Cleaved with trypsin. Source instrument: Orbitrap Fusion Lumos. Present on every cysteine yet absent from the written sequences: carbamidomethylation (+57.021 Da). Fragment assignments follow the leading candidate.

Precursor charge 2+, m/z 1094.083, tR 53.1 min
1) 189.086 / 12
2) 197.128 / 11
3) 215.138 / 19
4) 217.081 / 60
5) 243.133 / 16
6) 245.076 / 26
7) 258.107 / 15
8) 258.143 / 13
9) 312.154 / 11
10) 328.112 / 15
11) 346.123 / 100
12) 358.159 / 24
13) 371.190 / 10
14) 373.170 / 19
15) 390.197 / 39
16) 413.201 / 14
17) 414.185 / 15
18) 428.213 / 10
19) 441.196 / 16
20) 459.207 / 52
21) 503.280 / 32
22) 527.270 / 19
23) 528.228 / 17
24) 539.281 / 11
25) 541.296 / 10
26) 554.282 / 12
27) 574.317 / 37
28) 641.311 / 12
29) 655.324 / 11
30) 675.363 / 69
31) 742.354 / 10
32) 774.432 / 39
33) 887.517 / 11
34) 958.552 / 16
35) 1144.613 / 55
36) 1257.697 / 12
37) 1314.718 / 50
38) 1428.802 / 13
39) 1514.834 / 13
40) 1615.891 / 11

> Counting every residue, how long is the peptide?
21 amino acid residues.

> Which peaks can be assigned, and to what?
189.086	a2
197.128	int. LT-H2O
215.138	int. LT
217.081	b2
243.133	int. EL
245.076	int. DE
258.107	int. GEA
258.143	y2-H2O
328.112	b3-H2O
346.123	b3
358.159	int. DEL
371.190	int. IGEA
373.170	y3-NH3
390.197	y3
428.213	int. ALNE
441.196	b4-H2O
459.207	b4
503.280	y4
554.282	b5-H2O
574.317	y5
655.324	b6-H2O
675.363	y6
742.354	b7-H2O
774.432	y7
887.517	y8
958.552	y9
1144.613	y11
1257.697	y12
1314.718	y13
1514.834	y15
1615.891	y16

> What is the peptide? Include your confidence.
TDELLTSLGIGEALVTALNEK
Estimated probability: 99%

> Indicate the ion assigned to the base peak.
m/z 346.123 corresponds to b3, i.e. the first 3 residues (TDE), charge 1+.

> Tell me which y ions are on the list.
y3, y4, y5, y6, y7, y8, y9, y11, y12, y13, y15 and y16.